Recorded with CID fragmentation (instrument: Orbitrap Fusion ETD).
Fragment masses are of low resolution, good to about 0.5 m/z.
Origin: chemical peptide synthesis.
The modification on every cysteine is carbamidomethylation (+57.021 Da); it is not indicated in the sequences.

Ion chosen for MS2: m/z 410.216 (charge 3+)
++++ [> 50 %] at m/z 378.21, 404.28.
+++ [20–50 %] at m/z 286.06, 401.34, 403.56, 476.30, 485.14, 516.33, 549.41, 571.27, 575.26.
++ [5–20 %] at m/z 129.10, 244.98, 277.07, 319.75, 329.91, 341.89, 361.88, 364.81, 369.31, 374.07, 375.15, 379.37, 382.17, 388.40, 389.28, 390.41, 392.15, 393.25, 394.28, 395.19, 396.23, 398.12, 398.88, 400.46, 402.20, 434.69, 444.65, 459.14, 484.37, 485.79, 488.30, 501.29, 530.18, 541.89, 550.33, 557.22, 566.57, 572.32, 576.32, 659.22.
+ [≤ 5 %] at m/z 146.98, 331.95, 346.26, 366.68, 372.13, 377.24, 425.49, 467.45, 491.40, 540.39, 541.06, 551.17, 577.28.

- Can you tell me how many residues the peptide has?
  Its length is 10 residues.

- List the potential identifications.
  MKESDHQIIK
Chance of being right: 99%

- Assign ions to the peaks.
  parent-H2O+++ 404.28; y(9)++ 549.41; b(8)++ or y(8)++ 485.14; b(3) 389.28; b(9)++ 541.89; y(5)++ 319.75; y(1)-H2O 129.10; b(6)++ 364.81; b(3) isotope 390.41; y(4) 501.29; b(3)-NH3 372.13; y(6)++ 377.24; y(1) 146.98

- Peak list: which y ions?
  y1, y4, y5, y6 and y9.

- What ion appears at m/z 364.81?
  m/z 364.81 is identified as b(6)++, representing the first 6 residues (MKESDH), charge 2+.

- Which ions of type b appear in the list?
  b3, b6 and b9.